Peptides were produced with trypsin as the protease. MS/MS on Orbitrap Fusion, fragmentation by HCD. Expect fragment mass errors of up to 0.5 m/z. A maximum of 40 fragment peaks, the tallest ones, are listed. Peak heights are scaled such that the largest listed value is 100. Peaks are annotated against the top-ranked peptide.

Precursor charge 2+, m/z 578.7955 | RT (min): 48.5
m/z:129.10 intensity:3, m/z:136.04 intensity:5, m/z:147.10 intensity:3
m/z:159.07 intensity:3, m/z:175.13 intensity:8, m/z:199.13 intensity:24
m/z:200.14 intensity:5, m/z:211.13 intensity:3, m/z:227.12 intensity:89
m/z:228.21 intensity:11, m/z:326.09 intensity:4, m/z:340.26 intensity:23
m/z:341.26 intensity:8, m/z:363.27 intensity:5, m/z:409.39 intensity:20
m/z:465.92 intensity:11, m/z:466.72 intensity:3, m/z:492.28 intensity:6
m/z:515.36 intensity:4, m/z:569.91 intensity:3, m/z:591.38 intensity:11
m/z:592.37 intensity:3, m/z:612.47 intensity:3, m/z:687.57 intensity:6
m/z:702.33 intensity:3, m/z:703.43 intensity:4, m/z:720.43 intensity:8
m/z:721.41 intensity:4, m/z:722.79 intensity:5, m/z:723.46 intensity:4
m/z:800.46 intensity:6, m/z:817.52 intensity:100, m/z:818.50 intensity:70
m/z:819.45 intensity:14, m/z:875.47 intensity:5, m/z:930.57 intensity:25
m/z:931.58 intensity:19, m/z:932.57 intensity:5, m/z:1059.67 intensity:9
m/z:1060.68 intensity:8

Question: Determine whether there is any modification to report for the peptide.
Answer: No, there is none to report.

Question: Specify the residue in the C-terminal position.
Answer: R = arginine.

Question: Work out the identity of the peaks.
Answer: 175.13 y1; 199.13 a2; 227.12 b2; 340.26 b3; 363.27 y3; 409.39 y7 2+ or a4; 465.92 y8 2+; 492.28 y4; 569.91 precursor-H2O 2+; 591.38 y5; 592.37 y5 M+1; 702.33 y6-H2O; 703.43 y6-NH3; 720.43 y6; 721.41 y6 M+1; 800.46 y7-NH3; 817.52 y7; 930.57 y8; 931.58 y8 M+1; 1059.67 y9

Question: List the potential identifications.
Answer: PELPEVETSR, 99%

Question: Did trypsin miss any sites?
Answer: Zero missed sites.

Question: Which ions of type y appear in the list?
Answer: y1, y3, y4, y5, y6, y7, y8 and y9.

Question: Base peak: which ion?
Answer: Assignment for m/z 817.52: y7, i.e. the last 7 residues (PEVETSR), charge 1+.

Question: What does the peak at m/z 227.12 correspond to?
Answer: The peak at m/z 227.12 belongs to b2, i.e. the first 2 residues (PE), charge 1+.